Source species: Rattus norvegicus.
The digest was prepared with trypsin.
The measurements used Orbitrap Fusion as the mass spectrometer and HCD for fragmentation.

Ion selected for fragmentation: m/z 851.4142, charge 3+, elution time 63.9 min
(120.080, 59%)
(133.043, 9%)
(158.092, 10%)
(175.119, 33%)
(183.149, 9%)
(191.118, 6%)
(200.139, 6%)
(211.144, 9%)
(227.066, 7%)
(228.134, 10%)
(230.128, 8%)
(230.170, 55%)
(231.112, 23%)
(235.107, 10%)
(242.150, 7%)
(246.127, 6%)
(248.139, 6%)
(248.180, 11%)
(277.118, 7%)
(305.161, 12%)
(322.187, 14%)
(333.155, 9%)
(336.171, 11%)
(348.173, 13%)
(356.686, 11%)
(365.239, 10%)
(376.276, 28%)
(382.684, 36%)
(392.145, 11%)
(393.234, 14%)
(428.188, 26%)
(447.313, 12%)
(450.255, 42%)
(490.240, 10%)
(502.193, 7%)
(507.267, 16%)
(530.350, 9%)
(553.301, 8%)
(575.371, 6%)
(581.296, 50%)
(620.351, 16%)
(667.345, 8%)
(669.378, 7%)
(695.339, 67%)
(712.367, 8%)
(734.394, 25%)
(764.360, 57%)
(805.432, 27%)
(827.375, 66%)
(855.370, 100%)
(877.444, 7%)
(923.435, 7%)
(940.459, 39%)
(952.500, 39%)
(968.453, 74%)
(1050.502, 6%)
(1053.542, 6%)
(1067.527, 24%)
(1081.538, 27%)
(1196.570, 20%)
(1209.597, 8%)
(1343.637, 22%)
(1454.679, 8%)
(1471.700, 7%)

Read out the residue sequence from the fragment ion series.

The precursor ion at m/z 851.4142 carries charge 3+, so its neutral mass is 2551.221 Da.

For the y series, read from the C-terminus and start from water plus a proton (19.018):
y1 175.119: +156.101 = R
y2 322.187: +147.068 = F
y4 507.267: +185.080 = a gap that could be A + N, or G + Q
y5 620.351: +113.084 = L/I
y6 734.394: +114.043 = N
y7 805.432: +71.038 = A
y8 952.500: +147.068 = F
y9 1067.527: +115.027 = D
y10 1196.570: +129.043 = E
y11 1343.637: +147.067 = F
y12 1471.700: +128.063 = Q
Spacing between the final y ion and MH+: 1080.53 = residues not identified by this step

b series, reading in from the N-terminus, initial value a proton (1.007):
b1 393.234: +392.227 = Y with the terminal +229.16
b2 450.255: +57.021 = G
b3 581.296: +131.041 = M
b4 695.339: +114.043 = N
b5 855.370: +160.031 = C(+57.02)
b6 968.453: +113.083 = L/I
b7 1081.538: +113.085 = L/I
b8 1209.597: +128.059 = Q

These steps get as far as (tmt)-YGMNC(cam)LLQFEDFANL<185.080>FR, leaving the gaps open. Each L may be isoleucine.

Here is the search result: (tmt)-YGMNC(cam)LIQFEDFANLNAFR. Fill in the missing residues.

Gap 185.080 -> NA (185.080)
Peptide mass: 2551.219 Da (calculated).

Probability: 99%
Assignments: y1+ +R = 175.119, y2+ +F = 322.187, y4+ +NA = 507.267, y5+ +L = 620.351, y6+ +N = 734.394, y7+ +A = 805.432, y8+ +F = 952.500, y9+ +D = 1067.527, y10+ +E = 1196.570, y11+ +F = 1343.637, y12+ +Q = 1471.700, b1+ +(tmt)-Y = 393.234, b2+ +G = 450.255, b3+ +M = 581.296, b4+ +N = 695.339, b5+ +C(cam) = 855.370, b6+ +L = 968.453, b7+ +I = 1081.538, b8+ +Q = 1209.597, y1-NH3+ = 158.092, y2-NH3+ = 305.161, y4-NH3+ = 490.240, y9-NH3+ = 1050.502, y12-NH3+ = 1454.679, a1+ = 365.239, a3+ = 553.301, a4+ = 667.345, a5+ = 827.375, a6+ = 940.459, a7+ = 1053.542, int. NL-CO = 200.139, int. NL = 228.134, int. IQ = 242.150, int. FE = 277.118, int. FAN = 333.155, int. FED = 392.145, immonium F = 120.080, immonium C(cam) = 133.043, cleaved tag = 230.170